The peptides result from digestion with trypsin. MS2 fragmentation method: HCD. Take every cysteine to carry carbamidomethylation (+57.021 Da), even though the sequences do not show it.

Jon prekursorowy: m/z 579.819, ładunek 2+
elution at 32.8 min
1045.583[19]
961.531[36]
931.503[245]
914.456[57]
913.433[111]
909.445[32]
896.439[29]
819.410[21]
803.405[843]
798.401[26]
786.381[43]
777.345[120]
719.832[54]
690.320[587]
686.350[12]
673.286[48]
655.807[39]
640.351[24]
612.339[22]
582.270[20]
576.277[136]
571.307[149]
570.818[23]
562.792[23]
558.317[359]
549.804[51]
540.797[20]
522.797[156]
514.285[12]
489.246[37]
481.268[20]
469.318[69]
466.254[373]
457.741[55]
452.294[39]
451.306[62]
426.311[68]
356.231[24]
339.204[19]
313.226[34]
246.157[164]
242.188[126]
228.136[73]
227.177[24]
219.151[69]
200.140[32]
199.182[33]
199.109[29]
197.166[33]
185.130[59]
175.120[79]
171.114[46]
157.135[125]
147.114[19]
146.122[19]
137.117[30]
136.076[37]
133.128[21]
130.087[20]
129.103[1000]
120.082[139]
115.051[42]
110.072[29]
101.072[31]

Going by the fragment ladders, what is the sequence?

At charge 2+, a precursor m/z of 579.819 gives a neutral mass of 1157.623 Da.

Reading the y ions from the C-terminus, with water plus a proton (19.018) as the start:
y1 175.120: +156.102 = R
y2 246.157: +71.037 = A
y4 489.246: +243.089 = possibly D + Q, or E + N, or G + W
y5 576.277: +87.031 = S
y6 690.320: +114.043 = N
y7 803.405: +113.085 = L/I
y8 931.503: +128.098 = K
MH+ minus the last y ion: 227.13 = possibly A + R, or L/I + N, or Q + V

b series, read from the N-terminus, starting from a proton (1.007):
b ion 115.051: +114.044 = tentatively N, or G + G
b ion 228.136: +113.085 = L/I
b ion 356.231: +128.095 = K
b ion 469.318: +113.087 = L/I

So far the sequence reads {114.044}LKLNS{243.089}AR, with masses in place of the unread parts. L = Leu or Ile.

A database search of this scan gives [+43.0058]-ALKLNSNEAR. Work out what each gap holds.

- [+43.0058]-A: calculated 114.043, observed 114.044
- NE: calculated 243.086, observed 243.089
Total: 1157.615 Da calculated, 1157.623 Da from the precursor.

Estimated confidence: secure
Fragment assignments:
175.120,y1+
246.157,y2+
489.246,y4+
576.277,y5+
690.320,y6+
803.405,y7+
931.503,y8+
466.254,y8++
522.797,y9++
115.051,b1+
228.136,b2+
356.231,b3+
469.318,b4+
786.381,y7-NH3+
457.741,y8-NH3++
514.285,y9-NH3++
339.204,b3-NH3+
451.306,b4-H2O+
452.294,b4-NH3+
200.140,a2+
570.818,prec-H2O++
571.307,prec-NH3++
242.188,int. LK